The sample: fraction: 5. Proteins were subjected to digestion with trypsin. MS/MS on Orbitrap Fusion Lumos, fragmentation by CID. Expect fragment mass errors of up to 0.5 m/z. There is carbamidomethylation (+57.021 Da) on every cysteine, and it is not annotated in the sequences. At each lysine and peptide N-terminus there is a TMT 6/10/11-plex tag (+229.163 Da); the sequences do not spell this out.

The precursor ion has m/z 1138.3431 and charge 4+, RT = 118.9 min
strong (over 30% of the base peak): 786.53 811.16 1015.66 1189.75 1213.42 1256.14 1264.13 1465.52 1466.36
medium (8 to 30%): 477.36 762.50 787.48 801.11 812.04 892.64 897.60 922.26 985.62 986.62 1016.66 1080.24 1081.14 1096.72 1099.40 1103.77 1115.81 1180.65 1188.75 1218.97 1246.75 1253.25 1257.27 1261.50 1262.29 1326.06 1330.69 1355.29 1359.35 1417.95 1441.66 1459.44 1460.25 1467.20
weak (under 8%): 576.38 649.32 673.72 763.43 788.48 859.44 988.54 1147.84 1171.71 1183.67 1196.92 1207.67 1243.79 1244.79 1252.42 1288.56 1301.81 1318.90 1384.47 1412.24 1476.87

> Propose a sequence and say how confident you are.
* ANFSLPEKCDYMDEVTYGELEKEEAQPIVTK - 99%

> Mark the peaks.
477.36 (y2) | 576.38 (y3) | 649.32 (b4) | 673.72 (b8^2+) | 762.50 (b5) | 763.43 (b5 M+1) | 786.53 (y5) | 787.48 (y5 M+1) | 801.11 (y10^2+) | 811.16 (b10^2+) | 859.44 (b6) | 892.64 (b11^2+) | 897.60 (y6-17) | 922.26 (y12^2+) | 985.62 (y7) | 986.62 (y7 M+1) | 988.54 (b7) | 1015.66 (b13^2+) | 1080.24 (b14^2+) | 1096.72 (y15^2+ or y8-18) | 1196.92 (y17^2+) | 1213.42 (b25^3+) | 1243.79 (y9) | 1244.79 (y9 M+1) | 1261.50 (y18^2+ or b17^2+) | 1264.13 (y26^3+) | 1318.90 (y19^2+) | 1326.06 (b28^3+) | 1330.69 (y28^3+) | 1384.47 (y20^2+) | 1465.52 (y21^2+)

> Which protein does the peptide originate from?
Heterogeneous nuclear ribonucleoprotein U-like protein 2 (HNRNPUL2, Q1KMD3), residues 594 to 624.

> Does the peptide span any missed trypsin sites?
2 in total, after K8 and K22.

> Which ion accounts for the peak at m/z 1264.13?
The m/z 1264.13 peak is y26^3+, meaning the last 26 residues (PEKCDYMDEVTYGELEKEEAQPIVTK), charge 3+.

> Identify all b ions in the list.
b4, b5, b6, b7, b8, b10, b11, b13, b14, b25 and b28.